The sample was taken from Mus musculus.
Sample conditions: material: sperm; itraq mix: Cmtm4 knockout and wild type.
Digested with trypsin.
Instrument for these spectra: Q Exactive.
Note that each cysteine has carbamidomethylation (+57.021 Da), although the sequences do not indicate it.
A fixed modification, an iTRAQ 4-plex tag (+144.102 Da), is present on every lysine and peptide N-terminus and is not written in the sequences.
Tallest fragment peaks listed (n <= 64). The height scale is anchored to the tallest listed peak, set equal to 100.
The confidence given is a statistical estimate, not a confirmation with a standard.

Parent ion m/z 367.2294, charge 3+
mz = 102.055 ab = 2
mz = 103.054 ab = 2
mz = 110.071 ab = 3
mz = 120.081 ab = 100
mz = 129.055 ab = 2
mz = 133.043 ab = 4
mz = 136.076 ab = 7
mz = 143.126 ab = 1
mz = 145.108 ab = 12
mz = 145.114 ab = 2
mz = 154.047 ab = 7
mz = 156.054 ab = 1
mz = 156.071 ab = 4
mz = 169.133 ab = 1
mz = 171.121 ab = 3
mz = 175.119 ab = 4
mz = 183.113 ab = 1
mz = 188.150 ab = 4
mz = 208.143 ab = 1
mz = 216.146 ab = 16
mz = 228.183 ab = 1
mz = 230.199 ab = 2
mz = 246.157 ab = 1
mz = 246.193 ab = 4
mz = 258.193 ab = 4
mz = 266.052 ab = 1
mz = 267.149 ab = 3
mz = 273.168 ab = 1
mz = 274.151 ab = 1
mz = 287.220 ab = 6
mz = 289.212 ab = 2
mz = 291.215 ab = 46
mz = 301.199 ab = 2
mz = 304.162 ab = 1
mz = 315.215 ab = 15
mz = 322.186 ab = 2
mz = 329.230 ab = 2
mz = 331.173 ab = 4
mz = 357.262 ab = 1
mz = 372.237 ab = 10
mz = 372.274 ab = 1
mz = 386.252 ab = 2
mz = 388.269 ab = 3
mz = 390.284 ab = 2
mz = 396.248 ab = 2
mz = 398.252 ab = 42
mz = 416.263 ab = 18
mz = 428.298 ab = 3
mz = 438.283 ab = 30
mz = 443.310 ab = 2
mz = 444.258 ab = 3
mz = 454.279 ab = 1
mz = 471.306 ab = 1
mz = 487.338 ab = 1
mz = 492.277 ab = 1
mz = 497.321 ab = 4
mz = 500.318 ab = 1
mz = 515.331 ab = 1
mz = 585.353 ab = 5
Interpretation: AVTVFFK, probability 95%
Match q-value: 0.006; Species: Mus musculus; Order not shown by the fragments: none
Annotated peaks: {"120.081": "Imm-F", "291.215": "y1", "398.252": "b3-H2O", "438.283": "y2", "416.263": "b3", "216.146": "b1", "315.215": "b2", "145.108": "intact tag", "287.220": "a2", "585.353": "y3", "188.150": "a1", "497.321": "b4-H2O", "388.269": "a3", "487.338": "a4", "515.331": "b4"}